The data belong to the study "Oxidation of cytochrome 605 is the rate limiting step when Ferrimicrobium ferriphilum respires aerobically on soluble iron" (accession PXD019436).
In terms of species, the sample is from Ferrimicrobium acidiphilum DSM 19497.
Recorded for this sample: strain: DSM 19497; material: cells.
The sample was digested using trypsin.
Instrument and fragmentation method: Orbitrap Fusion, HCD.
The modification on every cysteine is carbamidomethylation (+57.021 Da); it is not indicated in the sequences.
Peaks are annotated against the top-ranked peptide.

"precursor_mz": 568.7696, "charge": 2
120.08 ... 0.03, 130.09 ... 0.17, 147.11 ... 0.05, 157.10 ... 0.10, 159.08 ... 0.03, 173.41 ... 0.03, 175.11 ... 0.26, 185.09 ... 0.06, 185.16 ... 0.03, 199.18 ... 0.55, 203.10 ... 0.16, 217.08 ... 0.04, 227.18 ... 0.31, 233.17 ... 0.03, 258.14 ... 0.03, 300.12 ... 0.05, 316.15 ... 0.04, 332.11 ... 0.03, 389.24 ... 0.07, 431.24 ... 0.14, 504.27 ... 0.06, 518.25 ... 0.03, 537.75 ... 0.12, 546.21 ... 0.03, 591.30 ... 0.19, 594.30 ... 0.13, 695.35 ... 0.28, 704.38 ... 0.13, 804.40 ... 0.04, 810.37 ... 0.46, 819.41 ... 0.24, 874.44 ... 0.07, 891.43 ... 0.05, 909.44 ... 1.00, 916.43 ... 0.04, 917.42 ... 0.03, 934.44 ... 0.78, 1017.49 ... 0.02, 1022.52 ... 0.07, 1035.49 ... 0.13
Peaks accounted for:
147.11: y1 +K
389.24: y3 +LE
504.27: y4 +D
591.30: y5 +S
704.38: y6 +L
819.41: y7 +D
934.44: y8 +D
1035.49: y9 +T
518.25: y9++
203.10: b2 +TT
130.09: y1-NH3
258.14: y2-H2O
916.43: y8-H2O
917.42: y8-NH3
185.09: b2-H2O
300.12: b3-H2O
175.11: a2
217.08: int. TD
316.15: int. DLS
332.11: int. TDD
Putative peptide: TTDDLSDLEK (confident)
Modifications: none; Formula: C46H77N11O22; Intensity explained: 42%; Cleavages seen: 8 of 9; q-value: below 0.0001; Protein: Ribosome-recycling factor (frr, A0A0D8FWE9); Residues: 154-163; Termini: one end was not made by the enzyme; Residues the ladder does not order: L8-E9